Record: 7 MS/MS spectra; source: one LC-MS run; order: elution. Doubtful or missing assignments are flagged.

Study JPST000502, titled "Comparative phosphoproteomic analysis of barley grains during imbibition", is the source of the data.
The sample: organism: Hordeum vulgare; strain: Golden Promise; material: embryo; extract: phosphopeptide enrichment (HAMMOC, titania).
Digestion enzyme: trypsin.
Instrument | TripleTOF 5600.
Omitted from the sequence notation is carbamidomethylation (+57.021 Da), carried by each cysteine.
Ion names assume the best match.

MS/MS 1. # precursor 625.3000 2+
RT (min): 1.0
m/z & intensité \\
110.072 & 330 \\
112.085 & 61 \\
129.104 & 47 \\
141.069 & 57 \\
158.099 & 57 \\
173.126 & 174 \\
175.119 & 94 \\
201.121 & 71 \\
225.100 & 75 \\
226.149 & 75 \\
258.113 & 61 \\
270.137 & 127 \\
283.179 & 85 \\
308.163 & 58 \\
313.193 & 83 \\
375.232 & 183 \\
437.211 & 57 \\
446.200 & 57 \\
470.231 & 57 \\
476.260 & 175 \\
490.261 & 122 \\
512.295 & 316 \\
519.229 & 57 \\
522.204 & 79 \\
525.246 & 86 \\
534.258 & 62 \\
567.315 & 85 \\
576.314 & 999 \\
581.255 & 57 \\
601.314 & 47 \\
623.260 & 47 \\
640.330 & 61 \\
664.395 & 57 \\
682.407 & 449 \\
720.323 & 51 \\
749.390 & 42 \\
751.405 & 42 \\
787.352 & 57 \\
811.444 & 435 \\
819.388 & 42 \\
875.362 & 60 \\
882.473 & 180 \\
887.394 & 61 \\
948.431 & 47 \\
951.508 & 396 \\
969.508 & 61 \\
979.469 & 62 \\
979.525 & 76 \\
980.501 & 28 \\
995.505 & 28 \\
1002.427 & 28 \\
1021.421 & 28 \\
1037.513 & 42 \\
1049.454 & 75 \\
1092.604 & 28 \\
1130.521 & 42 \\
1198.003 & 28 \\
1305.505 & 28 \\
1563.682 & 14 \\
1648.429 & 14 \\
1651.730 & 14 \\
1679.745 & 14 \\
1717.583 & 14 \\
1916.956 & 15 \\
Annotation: 175.119 y1 +R | 375.232 y3 +SL | 512.295 y4 +H | 313.193 y5^2 +L | 682.407 y6 +G | 811.444 y7 +E | 882.473 y8 +A | 525.246 y9^2 +S(+79.97) | 201.121 b2 +SI | 875.362 b8 | 664.395 y6-H2O | 951.508 y9-H3PO4 | 476.260 y9-H3PO4^2 | 470.231 b5-H3PO4 | 640.330 b7-H3PO4 | 173.126 a2 | 576.314 precursor-H3PO4^2 | 225.100 int(HS) | 437.211 int(EGLH) | 110.072 immonium H
Rank 1: SIS(+79.97)AEGLHSLR [secure, 98%]
Mods: phosphorylation on S3
Chemical formula: C49H85N16O20P
Calculated monoisotopic mass: 1248.5864 Da
Share of listed intensity explained: 66%
Precursor neutral mass: 1248.585 Da
Stretches of unproven order: S1-I2, S9-L10

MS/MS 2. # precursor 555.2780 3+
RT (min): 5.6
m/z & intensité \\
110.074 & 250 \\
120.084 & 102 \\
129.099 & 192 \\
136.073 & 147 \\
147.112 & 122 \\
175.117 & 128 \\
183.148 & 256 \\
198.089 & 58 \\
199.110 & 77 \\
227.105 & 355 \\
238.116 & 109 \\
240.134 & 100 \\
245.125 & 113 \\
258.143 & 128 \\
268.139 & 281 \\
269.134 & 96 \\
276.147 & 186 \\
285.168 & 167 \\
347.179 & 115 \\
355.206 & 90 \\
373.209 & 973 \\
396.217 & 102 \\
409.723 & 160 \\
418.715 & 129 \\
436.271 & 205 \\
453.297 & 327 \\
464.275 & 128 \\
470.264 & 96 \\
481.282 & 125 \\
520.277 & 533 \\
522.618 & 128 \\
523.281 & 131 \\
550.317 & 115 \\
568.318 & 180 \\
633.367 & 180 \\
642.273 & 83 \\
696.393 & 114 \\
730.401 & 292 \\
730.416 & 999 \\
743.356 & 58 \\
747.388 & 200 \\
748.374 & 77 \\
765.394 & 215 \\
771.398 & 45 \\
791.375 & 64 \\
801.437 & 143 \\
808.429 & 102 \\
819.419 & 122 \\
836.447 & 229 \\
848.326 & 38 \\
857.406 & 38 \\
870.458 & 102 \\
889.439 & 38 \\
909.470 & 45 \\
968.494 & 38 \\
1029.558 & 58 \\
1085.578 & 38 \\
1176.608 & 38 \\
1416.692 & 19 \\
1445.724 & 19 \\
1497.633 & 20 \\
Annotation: 147.112 y1 +K | 373.209 y3 +PE | 520.277 y4 +F | 633.367 y5 +L | 730.416 y6 +P | 801.437 y7 +A | 285.168 b2 +QR | 481.282 b4 +PV | 568.318 b5 +S | 258.143 y2-H2O | 870.458 y8-H3PO4 | 1085.578 y10-H3PO4 | 268.139 b2-NH3 | 550.317 b5-H2O | 276.147 b5-NH3^2 | 765.394 b7-H3PO4 | 836.447 b8-H3PO4 | 418.715 b8-H3PO4^2 | 453.297 a4 | 522.618 precursor-H3PO4^3 | 227.105 int(PE)
Rank 1: QRPVSQS(+79.97)APLFPEK [probable, 95%] or QRPVS(+79.97)QSAPLFPEK [outside chance, 5%]
Mods: phosphorylation on S7
Chemical formula: C71H115N20O24P
Calculated monoisotopic mass: 1662.8131 Da
Share of listed intensity explained: 58%
Precursor neutral mass: 1662.812 Da
Stretches of unproven order: Q1-R2, P3-V4, Q6-S7, P12-E13

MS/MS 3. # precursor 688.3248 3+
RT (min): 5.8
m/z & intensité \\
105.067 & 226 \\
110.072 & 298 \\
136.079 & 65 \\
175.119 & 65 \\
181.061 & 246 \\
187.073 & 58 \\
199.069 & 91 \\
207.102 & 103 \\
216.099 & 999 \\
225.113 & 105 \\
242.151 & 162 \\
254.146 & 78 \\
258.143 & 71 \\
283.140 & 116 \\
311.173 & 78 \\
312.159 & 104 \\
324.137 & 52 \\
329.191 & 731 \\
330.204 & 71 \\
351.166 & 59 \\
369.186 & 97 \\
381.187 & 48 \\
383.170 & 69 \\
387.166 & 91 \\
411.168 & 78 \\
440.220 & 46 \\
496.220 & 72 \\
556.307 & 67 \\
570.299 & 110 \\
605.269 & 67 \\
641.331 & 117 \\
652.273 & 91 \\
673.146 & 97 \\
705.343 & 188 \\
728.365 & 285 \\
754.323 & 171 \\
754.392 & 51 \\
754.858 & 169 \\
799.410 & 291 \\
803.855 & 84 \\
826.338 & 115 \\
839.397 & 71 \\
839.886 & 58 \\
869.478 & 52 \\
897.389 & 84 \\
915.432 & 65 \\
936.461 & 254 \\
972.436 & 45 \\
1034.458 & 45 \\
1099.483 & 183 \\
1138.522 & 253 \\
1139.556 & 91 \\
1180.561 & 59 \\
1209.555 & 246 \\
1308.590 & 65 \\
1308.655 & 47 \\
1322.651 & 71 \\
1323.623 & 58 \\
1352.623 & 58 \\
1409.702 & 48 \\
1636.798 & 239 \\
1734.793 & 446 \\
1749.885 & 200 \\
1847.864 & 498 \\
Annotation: 175.119 y1 +R | 329.191 y3 +PG | 826.338 y8 | 897.389 y9 +A | 1034.458 y10 +H | 754.323 y15^2 | 803.855 y16^2 +V | 839.397 y17^2 +A | 1847.864 y19 +LG | 216.099 b2 +SQ | 556.307 b6 | 1734.793 b18 | 570.299 y6-H3PO4 | 641.331 y7-H3PO4 | 728.365 y8-H3PO4 | 799.410 y9-H3PO4 | 936.461 y10-H3PO4 | 1138.522 y12-H3PO4 | 1209.555 y13-H3PO4 | 1322.651 y14-H3PO4 | 1409.702 y15-H3PO4 | 705.343 y15-H3PO4^2 | 1749.885 y19-H3PO4 | 915.432 y19-H2O^2 | 199.069 b2-NH3 | 311.173 b3-H2O | 312.159 b3-NH3 | 440.220 b5-NH3 | 1636.798 b18-H3PO4 | 242.151 int(QL) | 258.143 int(AVS) | 110.072 immonium H
Rank 1: SQLGAVSLASDHASATAS(+79.97)PGR [favoured, 75%] or SQLGAVSLASDHASAT(+79.97)ASPGR [outside chance, 20%]
Precursor neutral mass: 2061.953 Da

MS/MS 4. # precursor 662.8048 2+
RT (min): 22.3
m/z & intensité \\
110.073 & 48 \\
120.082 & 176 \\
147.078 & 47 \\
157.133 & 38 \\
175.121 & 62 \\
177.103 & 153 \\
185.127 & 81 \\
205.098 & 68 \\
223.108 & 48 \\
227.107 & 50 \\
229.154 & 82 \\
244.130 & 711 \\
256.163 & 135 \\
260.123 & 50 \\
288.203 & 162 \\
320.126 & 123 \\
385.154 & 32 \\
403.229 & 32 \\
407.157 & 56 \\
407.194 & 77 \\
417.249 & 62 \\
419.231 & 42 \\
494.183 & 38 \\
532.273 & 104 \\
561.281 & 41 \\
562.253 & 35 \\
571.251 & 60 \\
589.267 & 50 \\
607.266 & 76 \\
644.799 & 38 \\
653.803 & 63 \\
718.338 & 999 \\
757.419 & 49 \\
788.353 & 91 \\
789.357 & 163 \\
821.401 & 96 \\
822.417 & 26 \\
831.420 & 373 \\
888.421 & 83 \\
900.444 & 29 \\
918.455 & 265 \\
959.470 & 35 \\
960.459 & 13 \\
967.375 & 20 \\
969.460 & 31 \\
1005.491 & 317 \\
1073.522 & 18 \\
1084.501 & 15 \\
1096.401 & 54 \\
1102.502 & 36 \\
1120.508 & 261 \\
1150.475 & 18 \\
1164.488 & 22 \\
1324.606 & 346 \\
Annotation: 175.121 y1 +R | 288.203 y2 +I | 417.249 y3 +E | 532.273 y4 +D | 718.338 y6 +GE | 831.420 y7 +L | 918.455 y8 +S | 1005.491 y9 +S | 1120.508 y10 +D | 205.098 b2 +GF | 320.126 b3 +D | 407.157 b4 +S | 494.183 b5 +S | 607.266 b6 +L | 1150.475 b11 | 900.444 y8-H2O | 1102.502 y10-H2O | 589.267 b6-H2O | 177.103 a2 | 653.803 precursor-H2O^2 | 1324.606 precursor | 120.082 immonium F
Rank 1: GFDSSLGEDEIR [secure, 99%]
Mods: none
Chemical formula: C55H85N15O23
Calculated monoisotopic mass: 1323.5943 Da
Share of listed intensity explained: 62%
Precursor neutral mass: 1323.595 Da
Stretches of unproven order: G1-F2, G7-E8

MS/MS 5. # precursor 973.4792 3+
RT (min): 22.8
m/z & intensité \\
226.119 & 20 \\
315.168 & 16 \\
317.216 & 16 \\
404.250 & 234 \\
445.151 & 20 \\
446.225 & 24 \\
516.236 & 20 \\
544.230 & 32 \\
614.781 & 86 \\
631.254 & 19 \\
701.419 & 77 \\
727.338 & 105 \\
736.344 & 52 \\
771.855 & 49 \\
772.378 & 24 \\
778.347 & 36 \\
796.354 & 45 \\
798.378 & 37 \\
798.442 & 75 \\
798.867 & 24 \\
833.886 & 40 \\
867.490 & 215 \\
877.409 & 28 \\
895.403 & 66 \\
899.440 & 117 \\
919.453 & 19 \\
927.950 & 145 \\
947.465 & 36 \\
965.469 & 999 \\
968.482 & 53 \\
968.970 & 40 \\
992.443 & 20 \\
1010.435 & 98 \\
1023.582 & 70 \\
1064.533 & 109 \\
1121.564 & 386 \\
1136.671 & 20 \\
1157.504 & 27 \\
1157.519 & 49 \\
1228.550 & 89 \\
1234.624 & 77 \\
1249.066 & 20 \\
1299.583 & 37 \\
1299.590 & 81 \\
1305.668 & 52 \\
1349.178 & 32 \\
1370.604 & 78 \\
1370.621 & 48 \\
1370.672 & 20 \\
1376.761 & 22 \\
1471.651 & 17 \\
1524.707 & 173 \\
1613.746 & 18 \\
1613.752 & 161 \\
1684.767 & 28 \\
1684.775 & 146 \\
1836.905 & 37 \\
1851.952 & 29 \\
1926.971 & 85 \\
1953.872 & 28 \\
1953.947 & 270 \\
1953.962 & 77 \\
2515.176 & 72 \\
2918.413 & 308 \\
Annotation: 317.216 y3 +LGK | 404.250 y4 +S | 701.419 y7 +PTV | 965.469 y9 +PS(+79.97) | 1064.533 y10 +V | 1121.564 y11 +G | 1234.624 y12 +L | 1305.668 y13 +A | 796.354 b7 | 895.403 b8 +V | 1010.435 b9 +D | 1157.504 b10 +F | 1228.550 b11 +A | 614.781 b11^2 | 1299.583 b12 +A | 1370.621 b13 +A | 1471.651 b14 +T | 736.344 b14^2 | 771.855 b15^2 +A | 1613.746 b16 +A | 1684.775 b17 +A | 899.440 b18^2 +L | 927.950 b19^2 +G | 1953.962 b20 +V | 2515.176 b25 | 867.490 y9-H3PO4 | 947.465 y9-H2O | 1023.582 y11-H3PO4 | 1136.671 y12-H3PO4 | 778.347 b7-H2O | 877.409 b8-H2O | 992.443 b9-H2O | 727.338 b14-H2O^2 | 1524.707 b15-H2O | 798.378 b16-H2O^2 | 833.886 b17-H2O^2 | 1836.905 b19-H2O | 968.482 b20-H2O^2 | 1249.066 b25-H2O^2 | 2918.413 precursor | 315.168 int(AAAT)
Rank 1: HVAEEETVDFAAATAAALGVPS(+79.97)PTVSLGK [secure, 99%]
Mods: phosphorylation on S22
Chemical formula: C125H201N32O46P
Calculated monoisotopic mass: 2917.4110 Da
Share of listed intensity explained: 78%
Precursor neutral mass: 2917.416 Da
Stretches of unproven order: H1-T7, P21-S22, P23-V25, L27-K29

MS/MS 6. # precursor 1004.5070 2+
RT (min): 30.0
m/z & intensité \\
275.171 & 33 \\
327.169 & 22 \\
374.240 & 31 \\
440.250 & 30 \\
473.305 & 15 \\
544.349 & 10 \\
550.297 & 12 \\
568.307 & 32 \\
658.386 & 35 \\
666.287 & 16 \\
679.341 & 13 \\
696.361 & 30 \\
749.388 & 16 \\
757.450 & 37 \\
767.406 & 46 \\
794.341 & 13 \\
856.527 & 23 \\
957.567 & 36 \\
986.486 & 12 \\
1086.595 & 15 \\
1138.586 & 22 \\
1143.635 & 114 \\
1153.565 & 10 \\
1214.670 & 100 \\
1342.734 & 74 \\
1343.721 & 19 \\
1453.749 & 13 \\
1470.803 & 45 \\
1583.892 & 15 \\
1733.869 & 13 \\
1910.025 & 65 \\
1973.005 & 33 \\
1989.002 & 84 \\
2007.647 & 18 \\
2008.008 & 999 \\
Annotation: 275.171 y3 +GAK | 374.240 y4 +V | 473.305 y5 +V | 544.349 y6 +A | 658.386 y7 +N | 757.450 y8 +V | 856.527 y9 +V | 957.567 y10 +T | 1086.595 y11 +E | 1143.635 y12 +G | 1214.670 y13 +A | 1342.734 y14 +Q | 1470.803 y15 +Q | 1583.892 y16 +L | 666.287 b6 | 794.341 b7 +Q | 1733.869 b17 | 1453.749 y15-NH3 | 327.169 b4-H3PO4 | 440.250 b5-H3PO4 | 568.307 b6-H3PO4 | 696.361 b7-H3PO4 | 767.406 b8-H3PO4 | 1153.565 b12-H3PO4 | 2008.008 precursor
Rank 1: T(+79.97)GSVLQQAGETVVNAVVGAK [uncertain, 55%] or TGS(+79.97)VLQQAGETVVNAVVGAK [uncertain, 45%]
Precursor neutral mass: 2006.999 Da

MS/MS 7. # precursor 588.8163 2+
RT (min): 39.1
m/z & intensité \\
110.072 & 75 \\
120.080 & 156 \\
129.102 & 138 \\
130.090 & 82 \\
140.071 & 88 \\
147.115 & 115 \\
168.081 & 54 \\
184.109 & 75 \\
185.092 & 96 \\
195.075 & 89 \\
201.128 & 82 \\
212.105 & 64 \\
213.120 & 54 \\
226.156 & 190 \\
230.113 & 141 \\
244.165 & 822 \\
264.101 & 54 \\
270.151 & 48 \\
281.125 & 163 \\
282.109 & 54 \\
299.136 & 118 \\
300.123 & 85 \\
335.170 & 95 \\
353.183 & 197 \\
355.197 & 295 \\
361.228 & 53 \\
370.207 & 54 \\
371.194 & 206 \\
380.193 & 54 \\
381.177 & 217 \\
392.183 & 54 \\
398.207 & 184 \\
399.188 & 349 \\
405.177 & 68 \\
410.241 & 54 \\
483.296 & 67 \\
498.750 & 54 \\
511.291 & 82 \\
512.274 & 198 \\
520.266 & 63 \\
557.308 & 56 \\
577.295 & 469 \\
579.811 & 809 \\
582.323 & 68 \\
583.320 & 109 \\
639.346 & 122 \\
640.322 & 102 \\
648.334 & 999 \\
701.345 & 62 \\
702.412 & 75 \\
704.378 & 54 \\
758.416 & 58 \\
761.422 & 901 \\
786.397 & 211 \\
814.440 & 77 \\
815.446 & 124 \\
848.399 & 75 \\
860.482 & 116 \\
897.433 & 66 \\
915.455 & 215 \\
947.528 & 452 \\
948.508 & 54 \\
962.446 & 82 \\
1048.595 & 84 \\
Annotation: 147.115 y1 +K | 244.165 y2 +P | 577.295 y5 +GFE | 648.334 y6 +A | 761.422 y7 +L | 860.482 y8 +V | 947.528 y9 +S | 230.113 b2 +QT | 129.102 y1-H2O | 226.156 y2-H2O | 355.197 y3-H2O | 212.105 b2-H2O | 299.136 b3-H2O | 300.123 b3-NH3 | 398.207 b4-H2O | 399.188 b4-NH3 | 511.291 b5-H2O | 512.274 b5-NH3 | 582.323 b6-H2O | 639.346 b7-H2O | 640.322 b7-NH3 | 915.455 b9-H2O | 579.811 precursor-H2O^2 | 405.177 int(AGFE) | 120.080 immonium F
Rank 1: QTSVLAGFEPK [secure, 99%]
Mods: none
Chemical formula: C53H85N13O17
Calculated monoisotopic mass: 1175.6186 Da
Share of listed intensity explained: 68%
Precursor neutral mass: 1175.618 Da
Stretches of unproven order: Q1-T2, G7-E9